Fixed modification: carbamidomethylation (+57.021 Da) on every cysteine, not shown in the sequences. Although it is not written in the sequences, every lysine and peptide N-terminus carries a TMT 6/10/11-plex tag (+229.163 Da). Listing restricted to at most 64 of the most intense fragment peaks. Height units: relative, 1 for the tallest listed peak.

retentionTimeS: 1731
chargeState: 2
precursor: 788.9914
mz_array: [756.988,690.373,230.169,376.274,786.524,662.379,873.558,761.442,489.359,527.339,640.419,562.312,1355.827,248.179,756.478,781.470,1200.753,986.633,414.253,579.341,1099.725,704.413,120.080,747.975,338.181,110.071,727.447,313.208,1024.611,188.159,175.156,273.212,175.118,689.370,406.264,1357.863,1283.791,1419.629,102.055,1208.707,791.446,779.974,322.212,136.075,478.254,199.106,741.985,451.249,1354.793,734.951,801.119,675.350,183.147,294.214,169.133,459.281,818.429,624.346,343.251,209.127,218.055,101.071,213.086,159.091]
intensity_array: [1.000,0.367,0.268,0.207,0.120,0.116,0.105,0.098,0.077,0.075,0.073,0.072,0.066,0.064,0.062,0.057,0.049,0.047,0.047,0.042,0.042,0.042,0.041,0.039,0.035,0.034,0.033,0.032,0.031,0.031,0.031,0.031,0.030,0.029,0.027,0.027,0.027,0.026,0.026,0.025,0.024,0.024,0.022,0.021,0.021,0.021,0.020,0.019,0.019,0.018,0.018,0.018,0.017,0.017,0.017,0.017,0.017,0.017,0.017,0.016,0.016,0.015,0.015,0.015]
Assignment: M(+15.99)TLISPSILK
Confidence: 99%
PTMs: oxidation on M1 | Intensity explained: 55% | Bond coverage: 7 of 9 | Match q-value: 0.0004 | Observed mass: 1575.968 Da | Order taken from the database: P6-I8
Fragment matches:
- intact tag, 230.17
- y1, 376.27
- b2-64, 414.25
- b2, 478.25
- y2, 489.36
- b3-64, 527.34
- b4-64, 640.42
- b4, 704.41
- b5-64, 727.45
- precursor-64(2+), 756.99
- precursor-18(2+), 779.97
- y5, 786.52
- b5, 791.45
- y6, 873.56
- y7, 986.63
- y8, 1099.73
- y9, 1200.75

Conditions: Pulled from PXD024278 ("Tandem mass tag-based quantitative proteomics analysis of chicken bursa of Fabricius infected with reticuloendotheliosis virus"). The origin of the sample is Gallus gallus. The study examines how reticuloendotheliosis virus infection changes the proteome of the chicken bursa of Fabricius over time. Uninfected control chickens were compared with chickens 7, 14, 21 and 28 days after intraperitoneal infection, three chickens per group, using TMT labelling with all groups pooled in each multiplexed set. The protease used was trypsin. Instrument: Q Exactive Plus (fragmentation by HCD).